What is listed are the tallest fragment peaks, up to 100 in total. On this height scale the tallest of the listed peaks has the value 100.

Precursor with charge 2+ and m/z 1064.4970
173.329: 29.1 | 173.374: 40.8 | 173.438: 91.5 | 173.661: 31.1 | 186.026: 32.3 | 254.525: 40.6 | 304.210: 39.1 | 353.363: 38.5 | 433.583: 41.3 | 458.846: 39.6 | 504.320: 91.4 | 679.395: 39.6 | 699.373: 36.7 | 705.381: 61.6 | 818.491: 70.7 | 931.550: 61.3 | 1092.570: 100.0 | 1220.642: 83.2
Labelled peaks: 504.32 y4, 705.38 y6, 818.49 y7, 931.55 y8, 1092.57 y9, 1220.64 y10
Top candidate: ESDFSQDVQC[Carboxymethyl]IISNPLFK, probable, 90%
Modified residues: carboxymethylation on C10
Backbone bonds with an ion: 6 of 17
Order not shown by the fragments: E1-V8, S13-N14, P15-K18

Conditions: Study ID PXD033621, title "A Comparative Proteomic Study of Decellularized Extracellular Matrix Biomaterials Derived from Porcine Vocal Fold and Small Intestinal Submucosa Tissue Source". Organism(s): Sus scrofa. Sample conditions: material: vocal fold; treatment: decellularized. The peptides come from proteins digested with trypsin. Data acquired on Orbitrap Fusion.